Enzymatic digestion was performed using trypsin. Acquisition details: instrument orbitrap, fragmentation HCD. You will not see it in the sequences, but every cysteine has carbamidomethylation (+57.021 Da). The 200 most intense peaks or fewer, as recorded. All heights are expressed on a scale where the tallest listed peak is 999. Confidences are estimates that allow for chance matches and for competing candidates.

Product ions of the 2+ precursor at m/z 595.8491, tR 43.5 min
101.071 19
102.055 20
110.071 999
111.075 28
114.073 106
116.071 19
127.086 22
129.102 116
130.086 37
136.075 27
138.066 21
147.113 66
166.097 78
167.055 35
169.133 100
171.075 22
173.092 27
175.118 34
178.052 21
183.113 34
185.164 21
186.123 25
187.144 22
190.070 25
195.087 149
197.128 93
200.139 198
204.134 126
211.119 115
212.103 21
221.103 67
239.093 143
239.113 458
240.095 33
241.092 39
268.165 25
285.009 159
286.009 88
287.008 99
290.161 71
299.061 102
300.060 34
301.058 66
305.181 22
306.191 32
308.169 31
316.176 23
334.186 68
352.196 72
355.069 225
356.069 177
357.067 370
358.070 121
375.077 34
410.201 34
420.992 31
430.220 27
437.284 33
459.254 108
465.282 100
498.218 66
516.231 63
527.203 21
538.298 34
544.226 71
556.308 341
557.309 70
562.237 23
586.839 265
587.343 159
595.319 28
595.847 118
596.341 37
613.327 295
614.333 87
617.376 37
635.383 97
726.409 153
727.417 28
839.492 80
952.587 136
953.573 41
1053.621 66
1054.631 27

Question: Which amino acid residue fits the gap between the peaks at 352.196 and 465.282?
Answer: The peaks are 113.086 apart, matching leucine or isoleucine (L/I) with residue mass 113.084.

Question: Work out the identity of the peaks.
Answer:
- immonium H, 110.071
- b2, 239.113
- y6, 556.308
- y7, 613.327
- prec-18(2+), 586.839
- prec-18(2+) 13C, 587.343
- y8, 726.409
- y10, 952.587
- y2, 204.134
- prec(2+), 595.847
- y1-18, 129.102
- a2, 211.119
- y5, 459.254
- b4, 465.282
- b6, 635.383
- y7 13C, 614.333
- y9, 839.492
- b3, 352.196
- y6 13C, 557.309
- b3-18, 334.186
- b2-18, 221.103
- y1, 147.113
- y11, 1053.621
- y1-17, 130.086
- b6-18, 617.376
- PPGTG internal, 410.201
- y6-18, 538.298
- a4, 437.284
- y8 13C, 727.417
- immonium H 13C, 111.075
- y11 13C, 1054.631
- LGP internal, 268.165
- y2-18, 186.123
- y3, 305.181

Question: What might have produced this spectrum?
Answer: HTLLLGPPGTGK
Estimated confidence: high, 99%

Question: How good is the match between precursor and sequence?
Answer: +1.5 ppm, based on a calculated m/z of 595.8482.

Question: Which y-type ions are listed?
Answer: y1, y2, y3, y5, y6, y7, y8, y9, y10 and y11.

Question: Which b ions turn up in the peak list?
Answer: b2, b3, b4 and b6.